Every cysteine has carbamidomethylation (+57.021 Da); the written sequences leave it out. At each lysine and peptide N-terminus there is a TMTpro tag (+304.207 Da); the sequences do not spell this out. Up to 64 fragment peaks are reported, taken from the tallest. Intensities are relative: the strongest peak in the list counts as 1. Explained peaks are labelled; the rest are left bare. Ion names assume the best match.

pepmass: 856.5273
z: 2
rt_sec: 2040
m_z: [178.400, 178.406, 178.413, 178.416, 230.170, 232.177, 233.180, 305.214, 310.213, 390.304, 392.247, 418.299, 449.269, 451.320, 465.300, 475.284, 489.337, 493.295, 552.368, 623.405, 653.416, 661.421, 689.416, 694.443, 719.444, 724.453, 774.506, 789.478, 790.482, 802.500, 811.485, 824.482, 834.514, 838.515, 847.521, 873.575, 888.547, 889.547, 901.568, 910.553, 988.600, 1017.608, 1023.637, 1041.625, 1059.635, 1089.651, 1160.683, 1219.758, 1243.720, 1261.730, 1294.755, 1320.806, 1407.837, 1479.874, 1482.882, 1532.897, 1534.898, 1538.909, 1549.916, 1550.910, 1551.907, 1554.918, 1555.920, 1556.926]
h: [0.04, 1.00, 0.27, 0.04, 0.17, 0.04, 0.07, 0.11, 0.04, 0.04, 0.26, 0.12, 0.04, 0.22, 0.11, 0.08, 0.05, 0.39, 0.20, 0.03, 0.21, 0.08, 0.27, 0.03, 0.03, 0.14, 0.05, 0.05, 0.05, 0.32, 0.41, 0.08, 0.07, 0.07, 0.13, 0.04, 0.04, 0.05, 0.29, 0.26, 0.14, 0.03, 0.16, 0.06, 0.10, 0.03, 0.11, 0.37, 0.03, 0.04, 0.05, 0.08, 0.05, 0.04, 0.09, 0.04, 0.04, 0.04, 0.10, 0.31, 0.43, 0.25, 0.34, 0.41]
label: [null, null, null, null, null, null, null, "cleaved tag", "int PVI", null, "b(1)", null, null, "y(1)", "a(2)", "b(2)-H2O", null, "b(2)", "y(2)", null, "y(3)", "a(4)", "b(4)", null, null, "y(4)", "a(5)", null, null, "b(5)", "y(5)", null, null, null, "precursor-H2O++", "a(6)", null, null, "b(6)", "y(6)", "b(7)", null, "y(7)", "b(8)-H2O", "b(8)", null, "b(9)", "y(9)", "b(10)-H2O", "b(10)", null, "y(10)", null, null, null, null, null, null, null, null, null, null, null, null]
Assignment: STPVIVSATTK
Probability: 99%
Mods: only the fixed ones; Elemental formula: C64[13C]14H136N14[15N]4O23; Monoisotopic mass: 1711.0377 Da; Error: +1.4 ppm; Intensity explained: 50%; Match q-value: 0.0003; Source protein: A-kinase anchor protein 12 (AKAP12, Q02952); Neutral mass: 1711.040 Da; Residues the ladder does not order: P3-V4

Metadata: Species of origin: Homo sapiens. Recorded for this sample: strain: HCT116; material: cell lysate; extract: soluble fraction after 48-58 °C heat gradient; multiplexed treatments: water control, O-acetyl-ADP-ribose, ADP-ribose, nicotinamide, NAD, AMP (1 mM each). Enzyme used for proteolysis: trypsin. Instrument and fragmentation method: Orbitrap Fusion Lumos, HCD.